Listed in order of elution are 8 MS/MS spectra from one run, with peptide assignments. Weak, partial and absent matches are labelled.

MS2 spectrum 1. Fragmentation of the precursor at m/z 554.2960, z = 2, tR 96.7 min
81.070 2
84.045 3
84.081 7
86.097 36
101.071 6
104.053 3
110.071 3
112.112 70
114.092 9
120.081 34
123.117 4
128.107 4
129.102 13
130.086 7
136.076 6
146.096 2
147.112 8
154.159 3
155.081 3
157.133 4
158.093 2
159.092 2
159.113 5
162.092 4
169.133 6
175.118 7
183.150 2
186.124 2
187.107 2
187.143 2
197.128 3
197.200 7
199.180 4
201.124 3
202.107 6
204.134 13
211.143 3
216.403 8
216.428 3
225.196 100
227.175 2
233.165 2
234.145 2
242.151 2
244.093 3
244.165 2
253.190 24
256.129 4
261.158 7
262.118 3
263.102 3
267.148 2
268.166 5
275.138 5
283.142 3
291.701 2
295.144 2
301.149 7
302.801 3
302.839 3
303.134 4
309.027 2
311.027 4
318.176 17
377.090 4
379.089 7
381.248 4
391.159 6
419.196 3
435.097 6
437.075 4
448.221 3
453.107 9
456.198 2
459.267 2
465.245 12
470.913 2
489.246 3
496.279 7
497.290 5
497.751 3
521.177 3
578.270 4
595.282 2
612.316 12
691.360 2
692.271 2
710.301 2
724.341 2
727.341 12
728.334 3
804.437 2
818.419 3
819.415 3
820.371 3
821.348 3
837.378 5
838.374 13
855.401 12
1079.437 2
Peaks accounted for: 147.112 y1, 204.134 y2, 318.176 y3, 465.245 y4, 612.316 y5, 727.341 y6, 855.401 y7, 253.190 b2, 381.248 b3, 496.279 b4, 129.102 y1-H2O, 130.086 y1-NH3, 186.124 y2-H2O, 187.107 y2-NH3, 301.149 y3-NH3, 448.221 y4-NH3, 595.282 y5-NH3, 838.374 y7-NH3, 419.196 y7-H2O 2+, 112.112 a1, 225.196 a2, 242.151 LQ internal, 244.093 QD internal, 262.118 FN internal, 263.102 DF internal, 267.148 FF-CO internal, 295.144 FF internal, 391.159 QDF internal, 84.045 imm. Q-NH3, 84.081 imm. K-NH3, 86.097 imm. L/I, 101.071 imm. Q, 120.081 imm. F
Putative peptide: (+26)-LLQDFFNGK - good

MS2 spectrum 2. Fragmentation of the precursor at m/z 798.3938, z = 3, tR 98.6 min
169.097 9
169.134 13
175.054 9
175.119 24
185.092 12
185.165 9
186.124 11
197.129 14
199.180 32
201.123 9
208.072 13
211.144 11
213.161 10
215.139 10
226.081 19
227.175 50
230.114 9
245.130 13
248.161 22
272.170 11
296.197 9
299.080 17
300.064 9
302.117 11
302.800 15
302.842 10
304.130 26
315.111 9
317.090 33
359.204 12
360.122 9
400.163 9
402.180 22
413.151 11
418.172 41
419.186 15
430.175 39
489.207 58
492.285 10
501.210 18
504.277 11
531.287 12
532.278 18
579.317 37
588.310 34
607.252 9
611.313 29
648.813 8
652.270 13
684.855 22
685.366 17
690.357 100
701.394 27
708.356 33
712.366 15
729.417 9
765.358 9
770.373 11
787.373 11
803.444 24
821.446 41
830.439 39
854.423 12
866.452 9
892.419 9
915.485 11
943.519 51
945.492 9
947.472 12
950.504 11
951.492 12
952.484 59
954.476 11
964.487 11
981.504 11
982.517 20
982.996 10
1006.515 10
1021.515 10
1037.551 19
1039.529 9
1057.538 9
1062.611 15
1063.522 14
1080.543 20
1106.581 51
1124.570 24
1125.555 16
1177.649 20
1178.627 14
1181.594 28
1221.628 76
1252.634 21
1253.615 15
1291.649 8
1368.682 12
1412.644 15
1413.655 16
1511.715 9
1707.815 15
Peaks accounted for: 248.161 y2, 492.285 y4, 579.317 y5, 708.356 y6, 821.446 y7, 952.484 y8, 1080.543 y9, 1181.594 y10, 1252.634 y11, 1412.644 y12, 1511.715 y13, 1707.815 y15, 854.423 y15 2+, 982.517 y18 2+, 317.090 b2, 430.175 b3, 501.210 b4, 981.504 b9, 690.357 y6-H2O, 803.444 y7-H2O, 1063.522 y9-NH3, 299.080 b2-H2O, 300.064 b2-NH3, 413.151 b3-NH3, 765.358 b7-H2O, 964.487 b9-NH3, 648.813 b12-NH3 2+, 175.054 a1, 402.180 a3, 296.197 PVV internal, 1413.655 y12 13C
Putative peptide: (ac)-C(cam)NLAGKPVVC(cam)ATQMLESMITK - good

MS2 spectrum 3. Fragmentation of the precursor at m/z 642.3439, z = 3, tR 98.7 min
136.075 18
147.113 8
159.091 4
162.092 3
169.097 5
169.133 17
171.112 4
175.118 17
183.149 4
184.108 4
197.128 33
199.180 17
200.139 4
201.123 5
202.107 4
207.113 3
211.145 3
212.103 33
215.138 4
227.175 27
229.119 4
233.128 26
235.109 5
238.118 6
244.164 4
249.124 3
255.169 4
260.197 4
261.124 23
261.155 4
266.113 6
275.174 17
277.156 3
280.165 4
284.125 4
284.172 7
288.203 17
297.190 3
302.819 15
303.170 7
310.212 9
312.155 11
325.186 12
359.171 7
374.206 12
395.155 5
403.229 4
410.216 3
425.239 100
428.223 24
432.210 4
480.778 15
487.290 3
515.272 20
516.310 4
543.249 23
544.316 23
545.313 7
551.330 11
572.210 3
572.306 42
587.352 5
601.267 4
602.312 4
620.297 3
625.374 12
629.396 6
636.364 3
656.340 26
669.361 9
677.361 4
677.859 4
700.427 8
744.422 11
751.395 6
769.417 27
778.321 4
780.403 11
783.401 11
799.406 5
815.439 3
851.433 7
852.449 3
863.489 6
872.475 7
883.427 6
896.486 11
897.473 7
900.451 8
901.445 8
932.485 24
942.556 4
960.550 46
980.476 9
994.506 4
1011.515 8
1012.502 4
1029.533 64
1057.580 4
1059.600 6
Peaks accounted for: 147.113 y1, 284.172 y2, 428.223 y4, 543.249 y5, 656.340 y6, 769.417 y7, 932.485 y8, 1029.533 y9, 515.272 y9 2+, 677.361 y12 2+, 197.128 b2, 310.212 b3, 425.239 b4, 572.306 b5, 669.361 b6, 783.401 b7, 896.486 b8, 410.216 y4-H2O, 1011.515 y9-H2O, 1012.502 y9-NH3, 799.406 y14-H2O 2+, 169.133 a2, 171.112 GL internal, 183.149 LP-CO internal, 184.108 PN-CO internal, 199.180 LI-CO internal, 201.123 LD-CO internal, 211.145 LP internal, 212.103 PN internal, 227.175 LI internal, 229.119 LD internal, 233.128 PY-CO internal, 261.124 PY internal, 277.156 YL internal, 325.186 PNL internal, 359.171 FPN internal, 374.206 LPY internal, 487.290 LPYL internal, 136.075 imm. Y, 677.859 y12 2+ 13C
Putative peptide: (+26)-LGLDFPNLPYLIDGSHK - good

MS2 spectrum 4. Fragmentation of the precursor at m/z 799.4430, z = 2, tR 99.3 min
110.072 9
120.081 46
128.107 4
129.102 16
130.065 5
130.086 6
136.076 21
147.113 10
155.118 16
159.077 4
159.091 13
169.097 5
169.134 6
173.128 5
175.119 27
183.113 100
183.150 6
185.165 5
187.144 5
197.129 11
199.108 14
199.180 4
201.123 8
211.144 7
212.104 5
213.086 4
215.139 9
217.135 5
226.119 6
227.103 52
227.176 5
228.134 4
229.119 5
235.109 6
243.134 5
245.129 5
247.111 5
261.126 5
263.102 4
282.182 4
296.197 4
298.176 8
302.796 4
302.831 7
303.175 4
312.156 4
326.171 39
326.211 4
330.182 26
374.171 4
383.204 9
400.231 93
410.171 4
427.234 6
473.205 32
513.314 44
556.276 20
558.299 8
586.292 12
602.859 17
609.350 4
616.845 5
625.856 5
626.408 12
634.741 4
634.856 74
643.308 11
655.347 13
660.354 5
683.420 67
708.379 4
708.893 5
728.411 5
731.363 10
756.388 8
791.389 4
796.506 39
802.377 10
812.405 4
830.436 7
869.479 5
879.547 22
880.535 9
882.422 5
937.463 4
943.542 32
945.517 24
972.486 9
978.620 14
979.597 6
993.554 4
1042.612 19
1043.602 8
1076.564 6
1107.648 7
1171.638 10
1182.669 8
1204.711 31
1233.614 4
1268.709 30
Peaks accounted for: 175.119 y1, 303.175 y3, 400.231 y4, 513.314 y5, 626.408 y6, 683.420 y7, 796.506 y8, 943.542 y9, 1042.612 y10, 1171.638 y11, 1268.709 y12, 634.856 y12 2+, 183.113 b2, 330.182 b3, 427.234 b4, 556.276 b5, 655.347 b6, 802.377 b7, 972.486 b9, 383.204 y4-NH3, 879.547 y9-CH4SO, 1107.648 y11-CH4SO, 1204.711 y12-CH4SO, 602.859 y12-CH4SO 2+, 625.856 y12-H2O 2+, 155.118 a2, 183.150 LP-CO internal, 199.108 PE-CO internal, 199.180 IL-CO internal, 201.123 EV-CO internal, 211.144 LP internal, 217.135 FP-CO internal, 226.119 PGA internal, 227.103 PE internal, 227.176 IL internal, 229.119 EV internal, 245.129 FP internal, 247.111 VM(ox) internal, 261.126 M(ox)L internal, 326.171 PEV internal, 374.171 FPE internal, 473.205 PEVM(ox) internal, 586.292 PEVM(ox)L internal, 643.308 PEVM(ox)LG internal, 120.081 imm. F
Putative peptide: (+26)-VGFPEVM(ox)LGILPGAR - good

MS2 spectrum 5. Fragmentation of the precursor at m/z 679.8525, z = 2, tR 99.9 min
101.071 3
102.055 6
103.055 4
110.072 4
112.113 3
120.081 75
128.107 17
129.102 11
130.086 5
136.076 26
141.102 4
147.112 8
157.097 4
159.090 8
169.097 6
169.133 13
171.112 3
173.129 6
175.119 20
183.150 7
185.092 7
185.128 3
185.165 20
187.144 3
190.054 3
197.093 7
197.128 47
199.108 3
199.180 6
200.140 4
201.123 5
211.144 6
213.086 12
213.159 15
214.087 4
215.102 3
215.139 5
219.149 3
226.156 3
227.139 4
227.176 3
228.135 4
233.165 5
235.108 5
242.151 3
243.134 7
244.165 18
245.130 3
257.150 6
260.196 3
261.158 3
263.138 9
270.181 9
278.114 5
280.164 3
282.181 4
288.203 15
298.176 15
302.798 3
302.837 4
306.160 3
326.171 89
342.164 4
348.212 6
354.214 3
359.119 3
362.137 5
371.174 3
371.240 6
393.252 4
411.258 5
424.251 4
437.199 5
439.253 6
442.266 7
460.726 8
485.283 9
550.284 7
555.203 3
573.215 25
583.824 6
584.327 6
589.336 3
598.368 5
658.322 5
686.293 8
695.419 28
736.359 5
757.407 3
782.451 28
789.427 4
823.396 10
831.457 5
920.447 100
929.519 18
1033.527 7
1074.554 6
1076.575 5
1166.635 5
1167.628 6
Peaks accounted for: 175.119 y1, 306.160 y2, 437.199 y3, 550.284 y4, 736.359 y5, 823.396 y6, 920.447 y7, 460.726 y7 2+, 1033.527 y8, 197.128 b2, 326.171 b3, 439.253 b4, 112.113 a1, 169.133 a2, 298.176 a3, 411.258 a4, 102.055 imm. E, 159.090 imm. W
Putative peptide: (+26)-LGELPSWIMMR - good

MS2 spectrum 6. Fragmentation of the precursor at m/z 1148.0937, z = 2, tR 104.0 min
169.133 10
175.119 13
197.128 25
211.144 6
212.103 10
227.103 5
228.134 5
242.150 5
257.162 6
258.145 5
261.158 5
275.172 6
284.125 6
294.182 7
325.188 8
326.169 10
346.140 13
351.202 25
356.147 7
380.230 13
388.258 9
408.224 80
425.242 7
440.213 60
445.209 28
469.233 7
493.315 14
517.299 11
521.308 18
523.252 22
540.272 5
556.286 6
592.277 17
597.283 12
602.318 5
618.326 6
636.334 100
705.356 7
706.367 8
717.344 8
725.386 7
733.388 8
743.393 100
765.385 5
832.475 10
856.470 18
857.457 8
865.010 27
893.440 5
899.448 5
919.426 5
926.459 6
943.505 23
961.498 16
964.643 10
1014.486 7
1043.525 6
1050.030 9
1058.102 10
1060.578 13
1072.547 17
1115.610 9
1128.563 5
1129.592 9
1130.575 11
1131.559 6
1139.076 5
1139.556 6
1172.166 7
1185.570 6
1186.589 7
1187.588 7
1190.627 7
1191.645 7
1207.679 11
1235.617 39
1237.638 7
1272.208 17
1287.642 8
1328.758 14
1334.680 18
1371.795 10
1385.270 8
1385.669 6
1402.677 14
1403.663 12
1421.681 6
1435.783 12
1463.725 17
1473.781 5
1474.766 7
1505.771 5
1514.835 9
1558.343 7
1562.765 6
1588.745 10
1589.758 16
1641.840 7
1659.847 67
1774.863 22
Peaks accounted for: 275.172 y2, 388.258 y3, 517.299 y4, 743.393 y6, 856.470 y7, 943.505 y8, 1072.547 y9, 1235.617 y10, 1334.680 y11, 1463.725 y12, 1659.847 y14, 1774.863 y15, 1050.030 y19 2+, 197.128 b2, 294.182 b3, 351.202 b4, 408.224 b5, 521.308 b6, 636.334 b7, 733.388 b8, 961.498 b10, 1060.578 b11, 257.162 y2-H2O, 258.145 y2-NH3, 725.386 y6-H2O, 1641.840 y14-H2O, 618.326 b7-H2O, 1421.681 b14-H2O, 169.133 a2, 380.230 a5, 493.315 a6, 1139.076 p-H2O 2+, 211.144 LP internal, 212.103 GPG internal, 227.103 PE internal, 228.134 GGL internal, 242.150 LQ internal, 325.188 PGGL internal, 326.169 LDP internal, 356.147 PEE internal, 425.242 LDPV internal, 440.213 PGGLD internal, 469.233 LPEE internal, 597.283 PEELQ internal, 717.344 PVEVYE internal
Putative peptide: (+26)-LGPGGLDPVEVYESLPEELQK - good

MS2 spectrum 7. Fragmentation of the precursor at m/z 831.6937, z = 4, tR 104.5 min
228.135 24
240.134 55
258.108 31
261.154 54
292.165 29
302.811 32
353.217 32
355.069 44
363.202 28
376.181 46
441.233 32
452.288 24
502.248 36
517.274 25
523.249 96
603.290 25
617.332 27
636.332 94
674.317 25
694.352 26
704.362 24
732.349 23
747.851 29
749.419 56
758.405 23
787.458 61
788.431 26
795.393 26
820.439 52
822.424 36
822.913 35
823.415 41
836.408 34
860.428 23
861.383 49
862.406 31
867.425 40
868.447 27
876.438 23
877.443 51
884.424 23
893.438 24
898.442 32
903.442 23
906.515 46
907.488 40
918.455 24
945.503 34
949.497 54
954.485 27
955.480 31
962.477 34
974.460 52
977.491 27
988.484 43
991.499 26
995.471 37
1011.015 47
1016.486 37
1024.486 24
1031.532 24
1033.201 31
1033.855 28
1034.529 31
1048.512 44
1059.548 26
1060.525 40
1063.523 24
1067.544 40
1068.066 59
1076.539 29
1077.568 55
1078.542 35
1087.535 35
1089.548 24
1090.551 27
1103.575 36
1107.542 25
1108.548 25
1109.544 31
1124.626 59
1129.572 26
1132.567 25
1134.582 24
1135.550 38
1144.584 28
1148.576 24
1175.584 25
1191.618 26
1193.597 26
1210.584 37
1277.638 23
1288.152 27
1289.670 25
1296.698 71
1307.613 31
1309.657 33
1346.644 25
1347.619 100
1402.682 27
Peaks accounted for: 261.154 y2, 376.181 y3, 523.249 y4, 636.332 y5, 749.419 y6, 949.497 y8, 977.491 y16 2+, 1296.698 y22 2+, 907.488 y23 3+, 1033.201 y26 3+, 441.233 b4, 1144.584 b10, 1011.015 b17 2+, 1067.544 b18 2+, 1288.152 b22 2+, 1059.548 y9-H2O, 1060.525 y9-NH3
Putative peptide: (+26)-SIVDYKPSLDLLEQQHQLIQEALIFDNK - good

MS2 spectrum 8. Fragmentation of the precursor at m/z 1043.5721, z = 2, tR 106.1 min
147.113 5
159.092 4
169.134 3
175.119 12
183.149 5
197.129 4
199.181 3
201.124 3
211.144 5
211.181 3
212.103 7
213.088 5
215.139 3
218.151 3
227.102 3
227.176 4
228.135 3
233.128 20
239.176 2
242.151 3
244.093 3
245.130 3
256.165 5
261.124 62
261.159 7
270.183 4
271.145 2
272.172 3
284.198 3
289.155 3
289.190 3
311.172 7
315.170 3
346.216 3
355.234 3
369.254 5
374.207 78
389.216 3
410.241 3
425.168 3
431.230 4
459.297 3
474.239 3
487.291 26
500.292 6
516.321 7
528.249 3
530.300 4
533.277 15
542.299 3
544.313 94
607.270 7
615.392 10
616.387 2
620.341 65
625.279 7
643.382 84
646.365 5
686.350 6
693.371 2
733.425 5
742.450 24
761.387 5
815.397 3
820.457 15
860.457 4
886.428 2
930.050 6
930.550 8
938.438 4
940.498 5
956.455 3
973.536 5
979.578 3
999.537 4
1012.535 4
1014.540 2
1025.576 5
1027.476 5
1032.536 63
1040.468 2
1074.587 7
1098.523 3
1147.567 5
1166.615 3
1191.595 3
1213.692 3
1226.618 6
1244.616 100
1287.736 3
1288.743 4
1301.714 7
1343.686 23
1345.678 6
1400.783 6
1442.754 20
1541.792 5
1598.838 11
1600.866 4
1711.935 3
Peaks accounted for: 147.113 y1, 533.277 y5, 646.365 y6, 761.387 y7, 860.457 y8, 973.536 y9, 1074.587 y10, 1301.714 y12, 1400.783 y13, 289.155 b2, 686.350 b6, 271.145 b2-H2O, 261.159 a2
Putative peptide: (ac)-VFSPNVVNLTLVDLPGMTK - tentative

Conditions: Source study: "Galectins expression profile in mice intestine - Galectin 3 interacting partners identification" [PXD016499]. The sample originates from Mus musculus. The study asks whether glycolipid- and galectin-driven (GL-Lect) endocytosis operates in mouse intestinal enterocytes. Galectins in jejunum enterocyte lysates were enriched with lactose beads and identified by MS. His-tagged galectin-3 bound to jejunum (versus PBS alone) was pulled down with Ni-NTA to identify its binding partners. Sample details: strain: C57BL/6; material: jejunum enterocytes. The protease used was trypsin. The technique used to fragment the peptides was HCD.